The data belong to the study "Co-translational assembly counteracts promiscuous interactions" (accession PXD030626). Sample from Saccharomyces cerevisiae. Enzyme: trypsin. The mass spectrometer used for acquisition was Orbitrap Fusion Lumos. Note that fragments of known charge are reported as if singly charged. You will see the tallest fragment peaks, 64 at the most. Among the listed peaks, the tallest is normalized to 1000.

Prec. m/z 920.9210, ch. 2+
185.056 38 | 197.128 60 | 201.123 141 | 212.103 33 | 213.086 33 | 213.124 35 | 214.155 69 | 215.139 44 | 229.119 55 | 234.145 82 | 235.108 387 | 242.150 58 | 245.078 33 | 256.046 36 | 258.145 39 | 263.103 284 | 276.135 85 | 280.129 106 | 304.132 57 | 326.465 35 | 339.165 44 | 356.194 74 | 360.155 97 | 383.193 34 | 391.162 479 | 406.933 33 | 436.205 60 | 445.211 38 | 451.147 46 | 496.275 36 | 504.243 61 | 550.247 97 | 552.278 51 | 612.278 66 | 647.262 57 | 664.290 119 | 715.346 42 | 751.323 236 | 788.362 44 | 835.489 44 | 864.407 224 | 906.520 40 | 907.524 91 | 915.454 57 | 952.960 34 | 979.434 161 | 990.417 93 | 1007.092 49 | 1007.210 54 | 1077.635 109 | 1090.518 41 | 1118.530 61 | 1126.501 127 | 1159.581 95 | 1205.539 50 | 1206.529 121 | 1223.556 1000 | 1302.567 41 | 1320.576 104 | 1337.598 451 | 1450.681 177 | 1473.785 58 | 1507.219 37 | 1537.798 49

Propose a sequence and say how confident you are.
DFQINPFDLSNNSDSK
Assignment confidence: 99%

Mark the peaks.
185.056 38 none | 197.128 60 none | 201.123 141 int(LS) | 212.103 33 int(NP) | 213.086 33 none | 213.124 35 none | 214.155 69 int(QI-CO) | 215.139 44 none | 229.119 55 int(DL) | 234.145 82 y2 | 235.108 387 a2 | 242.150 58 int(QI) | 245.078 33 none | 256.046 36 none | 258.145 39 none | 263.103 284 b2 | 276.135 85 int(FQ) | 280.129 106 none | 304.132 57 none | 326.465 35 none | 339.165 44 none | 356.194 74 int(QIN) | 360.155 97 int(PFD) | 383.193 34 none | 391.162 479 b3 | 406.933 33 none | 436.205 60 y4 | 445.211 38 none | 451.147 46 none | 496.275 36 none | 504.243 61 b4 | 550.247 97 y5 | 552.278 51 none | 612.278 66 y11²⁺ | 647.262 57 y6-NH3 | 664.290 119 y6 | 715.346 42 b6 | 751.323 236 y7 | 788.362 44 none | 835.489 44 none | 864.407 224 y8 | 906.520 40 none | 907.524 91 none | 915.454 57 none | 952.960 34 none | 979.434 161 y9 | 990.417 93 none | 1007.092 49 none | 1007.210 54 none | 1077.635 109 none | 1090.518 41 b9 | 1118.530 61 none | 1126.501 127 y10 | 1159.581 95 none | 1205.539 50 y11-H2O | 1206.529 121 y11-NH3 | 1223.556 1000 y11 | 1302.567 41 none | 1320.576 104 y12-NH3 | 1337.598 451 y12 | 1450.681 177 y13 | 1473.785 58 none | 1507.219 37 none | 1537.798 49 none

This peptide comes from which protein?
20S rRNA accumulation protein 4 (TSR4, P25040), residues 155 to 170.

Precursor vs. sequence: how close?
Error 0.0 ppm vs. calculated m/z 920.9210.

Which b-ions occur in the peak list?
b2, b3, b4, b6 and b9.

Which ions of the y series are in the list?
y2, y4, y5, y6, y7, y8, y9, y10, y11, y12 and y13.